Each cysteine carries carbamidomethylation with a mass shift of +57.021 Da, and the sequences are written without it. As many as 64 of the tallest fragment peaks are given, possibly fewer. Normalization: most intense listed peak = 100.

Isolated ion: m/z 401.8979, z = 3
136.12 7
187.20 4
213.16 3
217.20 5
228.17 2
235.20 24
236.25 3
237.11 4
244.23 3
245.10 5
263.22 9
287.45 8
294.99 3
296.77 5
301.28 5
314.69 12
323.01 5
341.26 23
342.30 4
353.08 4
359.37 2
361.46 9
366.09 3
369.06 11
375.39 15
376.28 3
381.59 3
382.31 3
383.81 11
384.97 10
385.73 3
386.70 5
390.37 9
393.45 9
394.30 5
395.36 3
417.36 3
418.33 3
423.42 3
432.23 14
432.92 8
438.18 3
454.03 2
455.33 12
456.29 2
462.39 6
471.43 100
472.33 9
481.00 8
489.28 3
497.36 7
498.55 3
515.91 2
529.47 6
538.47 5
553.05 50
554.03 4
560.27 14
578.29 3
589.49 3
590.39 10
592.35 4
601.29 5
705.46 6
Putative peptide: VYHVLHNPPK, 0.99
Mods: none | Elemental formula: C57H86N16O13 | Mass error: +13.1 ppm | Explained intensity: 56% | Order not fixed by the main ion series: H3-V4, P9-K10
Annotated peaks:
136.12 7 imm Y
187.20 4 ?
213.16 3 ?
217.20 5 ?
228.17 2 ?
235.20 24 a2
236.25 3 ?
237.11 4 ?
244.23 3 y2
245.10 5 ?
263.22 9 b2
287.45 8 ?
294.99 3 ?
296.77 5 ?
301.28 5 ?
314.69 12 y8+++
323.01 5 ?
341.26 23 y3
342.30 4 ?
353.08 4 ?
359.37 2 ?
361.46 9 ?
366.09 3 ?
369.06 11 y9+++
375.39 15 b6++
376.28 3 ?
381.59 3 ?
382.31 3 ?
383.81 11 ?
384.97 10 ?
385.73 3 ?
386.70 5 ?
390.37 9 ?
393.45 9 ?
394.30 5 ?
395.36 3 ?
417.36 3 ?
418.33 3 ?
423.42 3 ?
432.23 14 b7++
432.92 8 ?
438.18 3 ?
454.03 2 ?
455.33 12 y4
456.29 2 y4 M+1
462.39 6 ?
471.43 100 y8++
472.33 9 ?
481.00 8 b8++
489.28 3 ?
497.36 7 ?
498.55 3 ?
515.91 2 ?
529.47 6 ?
538.47 5 ?
553.05 50 y9++
554.03 4 ?
560.27 14 ?
578.29 3 ?
589.49 3 ?
590.39 10 ?
592.35 4 y5
601.29 5 ?
705.46 6 y6

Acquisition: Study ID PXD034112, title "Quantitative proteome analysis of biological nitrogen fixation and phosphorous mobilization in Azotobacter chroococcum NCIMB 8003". Sample conditions: organism: Azotobacter chroococcum; strain: NCIMB 8003; material: cells. Enzyme used for proteolysis: trypsin. The mass spectrometer used was Orbitrap Fusion, with CID as the fragmentation method. Fragment m/z values are accurate only to about 0.5.